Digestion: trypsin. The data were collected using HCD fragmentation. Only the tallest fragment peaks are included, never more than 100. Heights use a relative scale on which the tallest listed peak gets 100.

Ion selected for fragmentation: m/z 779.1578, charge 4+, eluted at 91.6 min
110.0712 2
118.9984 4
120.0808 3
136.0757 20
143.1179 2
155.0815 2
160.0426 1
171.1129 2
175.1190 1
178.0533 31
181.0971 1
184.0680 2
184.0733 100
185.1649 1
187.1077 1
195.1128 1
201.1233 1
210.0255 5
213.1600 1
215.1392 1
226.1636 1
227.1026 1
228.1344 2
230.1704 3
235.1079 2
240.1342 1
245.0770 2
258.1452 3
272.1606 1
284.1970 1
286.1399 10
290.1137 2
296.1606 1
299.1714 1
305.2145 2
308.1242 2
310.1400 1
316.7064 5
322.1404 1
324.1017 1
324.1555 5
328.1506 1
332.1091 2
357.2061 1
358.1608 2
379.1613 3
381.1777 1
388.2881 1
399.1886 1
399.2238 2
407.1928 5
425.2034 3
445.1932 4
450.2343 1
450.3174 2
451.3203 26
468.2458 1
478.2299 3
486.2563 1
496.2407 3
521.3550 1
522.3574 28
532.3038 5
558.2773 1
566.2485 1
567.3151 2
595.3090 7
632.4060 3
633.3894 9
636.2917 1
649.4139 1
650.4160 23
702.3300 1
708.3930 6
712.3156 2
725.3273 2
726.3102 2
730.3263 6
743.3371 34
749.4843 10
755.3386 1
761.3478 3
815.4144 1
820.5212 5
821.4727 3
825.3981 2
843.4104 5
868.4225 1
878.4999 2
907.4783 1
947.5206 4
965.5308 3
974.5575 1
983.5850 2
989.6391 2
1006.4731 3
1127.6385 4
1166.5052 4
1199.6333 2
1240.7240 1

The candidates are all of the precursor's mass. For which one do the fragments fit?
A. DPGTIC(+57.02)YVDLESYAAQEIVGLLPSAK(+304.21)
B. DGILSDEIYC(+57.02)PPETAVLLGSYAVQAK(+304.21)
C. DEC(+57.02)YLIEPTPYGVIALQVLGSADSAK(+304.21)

Candidate B. Looking at matched b and y ions, we get 4 for A, 17 for B and 4 for C.

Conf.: 99%
Identified fragments:
* 136.08 = immonium Y
* 226.16 = y(1)++
* 258.15 = a(3)
* 272.16 = int. TAV
* 284.20 = int. GIL
* 286.14 = b(3)
* 290.11 = int. GSY-H2O
* 299.17 = int. AVQ
* 305.21 = intact tag
* 308.12 = int. GSY
* 310.14 = int. PET-H2O
* 322.14 = int. SYA
* 324.16 = int. PPE
* 328.15 = int. PET
* 332.11 = int. SDE
* 358.16 = int. DEI
* 379.16 = int. GSYA
* 399.19 = int. PETA
* 399.22 = b(4)
* 425.20 = int. PPET
* 445.19 = int. LSDE
* 451.32 = y(1)
* 468.25 = b(5)-H2O
* 486.26 = b(5)
* 496.24 = int. PPETA
* 522.36 = y(2)
* 595.31 = int. PPETAV
* 632.41 = y(3)-H2O
* 633.39 = y(3)-NH3
* 650.42 = y(3)
* 702.33 = a(7)
* 712.32 = b(7)-H2O
* 730.33 = b(7)
* 749.48 = y(4)
* 815.41 = a(8)
* 820.52 = y(5)
* 825.40 = b(8)-H2O
* 843.41 = b(8)
* 974.56 = y(16)++
* 983.59 = y(6)
* 1006.47 = b(9)
* 1127.64 = y(8)
* 1166.51 = b(10)
* 1240.72 = y(9)